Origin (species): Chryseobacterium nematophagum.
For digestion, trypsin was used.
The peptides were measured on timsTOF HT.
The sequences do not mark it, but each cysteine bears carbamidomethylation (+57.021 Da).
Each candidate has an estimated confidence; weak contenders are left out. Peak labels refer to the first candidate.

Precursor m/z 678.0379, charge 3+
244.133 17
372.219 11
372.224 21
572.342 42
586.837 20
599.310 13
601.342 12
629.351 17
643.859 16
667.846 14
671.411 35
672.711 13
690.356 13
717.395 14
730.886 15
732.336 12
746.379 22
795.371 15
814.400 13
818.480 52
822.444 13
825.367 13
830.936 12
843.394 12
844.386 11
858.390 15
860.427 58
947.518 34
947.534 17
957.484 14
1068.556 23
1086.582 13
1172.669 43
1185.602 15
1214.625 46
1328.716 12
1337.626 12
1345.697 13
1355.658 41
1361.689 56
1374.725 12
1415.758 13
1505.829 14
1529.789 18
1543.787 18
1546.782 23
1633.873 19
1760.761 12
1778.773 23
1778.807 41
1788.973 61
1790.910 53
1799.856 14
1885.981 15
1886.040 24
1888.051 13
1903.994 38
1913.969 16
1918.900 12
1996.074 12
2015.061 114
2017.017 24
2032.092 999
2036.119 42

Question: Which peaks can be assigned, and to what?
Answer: 244.133 is y2 +PQ | 372.224 is y3 +K | 572.342 is y5 +SI | 671.411 is y6 +V | 818.480 is y7 +F | 947.518 is y8 +E | 1172.669 is y10 +PK | 586.837 is y10²⁺ | 643.859 is y11²⁺ +N | 1415.758 is y12 +E | 1529.789 is y13 +N | 1790.910 is y15 +NF | 1903.994 is y16 +L | 746.379 is b6 | 860.427 is b7 +N | 957.484 is b8 +P | 1214.625 is b10 +KE | 1361.689 is b11 +F | 730.886 is b12²⁺ +V | 830.936 is b14²⁺ +SI | 1788.973 is b15 +K | 1886.040 is b16 +P | 1885.981 is y16-H2O | 843.394 is b7-NH3 | 1068.556 is b9-NH3 | 2032.092 is p

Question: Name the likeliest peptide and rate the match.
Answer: KLNFNENPKEFVSIKPQ
Probability correct: 99%
Also possible: none

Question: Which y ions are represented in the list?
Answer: y2, y3, y5, y6, y7, y8, y10, y11, y12, y13, y15 and y16.